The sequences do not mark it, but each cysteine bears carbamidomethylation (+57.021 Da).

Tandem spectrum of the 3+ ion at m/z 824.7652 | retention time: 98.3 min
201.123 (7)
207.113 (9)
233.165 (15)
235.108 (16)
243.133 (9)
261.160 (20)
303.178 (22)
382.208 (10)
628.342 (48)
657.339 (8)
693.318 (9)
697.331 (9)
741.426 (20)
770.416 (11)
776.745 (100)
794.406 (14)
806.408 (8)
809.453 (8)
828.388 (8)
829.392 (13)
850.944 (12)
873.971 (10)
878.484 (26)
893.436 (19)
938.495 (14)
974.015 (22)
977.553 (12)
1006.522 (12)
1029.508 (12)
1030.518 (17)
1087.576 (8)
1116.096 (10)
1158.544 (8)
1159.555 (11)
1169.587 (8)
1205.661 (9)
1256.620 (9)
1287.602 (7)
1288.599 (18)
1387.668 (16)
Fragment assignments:
- y3+ +GAR, 303.18
- y6+ +PLD, 628.34
- y7+ +L, 741.43
- y8+ +H, 878.48
- y9+ +V, 977.55
- y11+ +EV, 1205.66
- y15++, 809.45
- y16++ +E, 873.97
- y17++ +E, 938.50
- y18++ +A, 974.02
- y21++ +GGL, 1087.58
- y22++ +G, 1116.10
- y23+++ +P, 776.75
- PGGGL internal, 382.21
Call: GSPGGGLAEEGELIEVVHLPLDGAR
Conf.: secure, 99%
Modified residues: none
Chemical formula: C107H174N30O37
Calculated monoisotopic mass: 2471.2656 Da
Intensity explained: 51%
Protein: Uridine diphosphate glucose pyrophosphatase NUDT14 (NUDT14, Q05B60)
Protein positions: 166-190
Taxon: Bos taurus
Order not shown by the fragments: G1-S2, G5-L7, G11-I14, E15-V16, P20-D22, G23-R25

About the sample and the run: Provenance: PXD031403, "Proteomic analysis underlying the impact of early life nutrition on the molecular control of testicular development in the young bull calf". Derived from Bos taurus. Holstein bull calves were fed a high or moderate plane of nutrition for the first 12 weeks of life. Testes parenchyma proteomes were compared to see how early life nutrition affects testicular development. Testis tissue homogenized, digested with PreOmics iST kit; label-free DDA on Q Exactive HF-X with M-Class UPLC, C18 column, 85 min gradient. Recorded for this sample: material: testes parenchyma. Enzyme: trypsin. The experiment used HCD for fragmentation.